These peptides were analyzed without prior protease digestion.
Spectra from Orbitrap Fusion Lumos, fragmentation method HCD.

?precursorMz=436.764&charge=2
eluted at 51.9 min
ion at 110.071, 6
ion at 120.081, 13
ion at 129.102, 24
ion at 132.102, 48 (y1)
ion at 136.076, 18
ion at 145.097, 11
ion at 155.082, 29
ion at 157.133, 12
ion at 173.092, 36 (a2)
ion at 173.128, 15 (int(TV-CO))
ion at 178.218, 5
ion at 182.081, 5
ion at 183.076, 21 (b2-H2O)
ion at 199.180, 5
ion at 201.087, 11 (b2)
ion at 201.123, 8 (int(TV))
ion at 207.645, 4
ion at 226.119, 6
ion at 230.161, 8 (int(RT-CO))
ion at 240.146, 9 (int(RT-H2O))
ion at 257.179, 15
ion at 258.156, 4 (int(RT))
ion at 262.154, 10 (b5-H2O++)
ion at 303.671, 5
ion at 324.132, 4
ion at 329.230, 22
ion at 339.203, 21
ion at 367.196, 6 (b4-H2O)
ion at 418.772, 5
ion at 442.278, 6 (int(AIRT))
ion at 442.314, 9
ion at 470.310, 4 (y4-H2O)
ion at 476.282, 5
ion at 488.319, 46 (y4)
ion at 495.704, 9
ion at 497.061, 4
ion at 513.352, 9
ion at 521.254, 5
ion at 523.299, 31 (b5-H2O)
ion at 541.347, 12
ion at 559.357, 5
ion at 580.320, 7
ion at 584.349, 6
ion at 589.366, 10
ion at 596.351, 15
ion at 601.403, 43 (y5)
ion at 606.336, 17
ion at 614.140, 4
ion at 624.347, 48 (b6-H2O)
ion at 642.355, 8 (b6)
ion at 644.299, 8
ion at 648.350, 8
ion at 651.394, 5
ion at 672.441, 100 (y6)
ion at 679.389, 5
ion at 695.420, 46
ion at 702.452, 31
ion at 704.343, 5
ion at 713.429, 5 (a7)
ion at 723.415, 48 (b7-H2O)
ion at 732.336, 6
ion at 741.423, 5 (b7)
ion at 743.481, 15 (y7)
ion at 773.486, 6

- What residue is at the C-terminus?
  Leucine or isoleucine, L/I.

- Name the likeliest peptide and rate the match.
  EAAIRTVI
Assignment confidence: confident

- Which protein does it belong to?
  ATP-dependent RNA helicase DHX15 (DHX15, O43143), residues 333 to 340.